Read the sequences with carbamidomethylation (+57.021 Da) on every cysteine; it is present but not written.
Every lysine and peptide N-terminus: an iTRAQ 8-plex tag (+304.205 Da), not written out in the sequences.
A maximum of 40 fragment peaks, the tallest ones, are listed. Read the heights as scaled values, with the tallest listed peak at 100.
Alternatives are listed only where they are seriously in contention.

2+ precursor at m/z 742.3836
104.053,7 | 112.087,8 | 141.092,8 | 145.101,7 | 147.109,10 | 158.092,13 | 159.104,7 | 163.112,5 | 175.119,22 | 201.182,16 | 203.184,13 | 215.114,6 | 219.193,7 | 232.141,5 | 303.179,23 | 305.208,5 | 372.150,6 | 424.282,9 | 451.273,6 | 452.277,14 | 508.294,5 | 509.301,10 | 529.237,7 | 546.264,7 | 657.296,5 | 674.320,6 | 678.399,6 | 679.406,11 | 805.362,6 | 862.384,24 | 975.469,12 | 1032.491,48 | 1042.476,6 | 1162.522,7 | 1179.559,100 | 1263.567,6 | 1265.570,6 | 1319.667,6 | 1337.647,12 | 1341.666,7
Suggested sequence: FGLGMQNEAGR (very strong, 99%)
Mods: only the fixed ones
Formula: C56[13C]7H102N19[15N]O19S
Precursor mass error: -2.0 ppm
Bond coverage: 9 of 10
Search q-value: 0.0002
Neutral mass: 1482.753 Da
Stretches of unproven order: N7-E8
Peak identities: 104.053 [imm(M)], 112.087 [imm(R-NH3)], 158.092 [y1-NH3], 175.119 [y1], 215.114 [y2-NH3], 232.141 [y2], 303.179 [y3], 372.150 [QNE internal], 424.282 [a1], 452.277 [b1], 509.301 [b2], 529.237 [y5-NH3], 546.264 [y5], 657.296 [y6-NH3], 674.320 [y6], 679.406 [b4], 805.362 [y7], 862.384 [y8], 975.469 [y9], 1032.491 [y10]

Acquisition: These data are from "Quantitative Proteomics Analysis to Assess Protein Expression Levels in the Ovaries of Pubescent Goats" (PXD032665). The sample derives from Capra hircus. The sample: strain: Anhui white goat; material: ovary; itraq mix: prepubertal and pubertal ovaries. Proteins were digested with trypsin. The measurements were made on Q Exactive HF.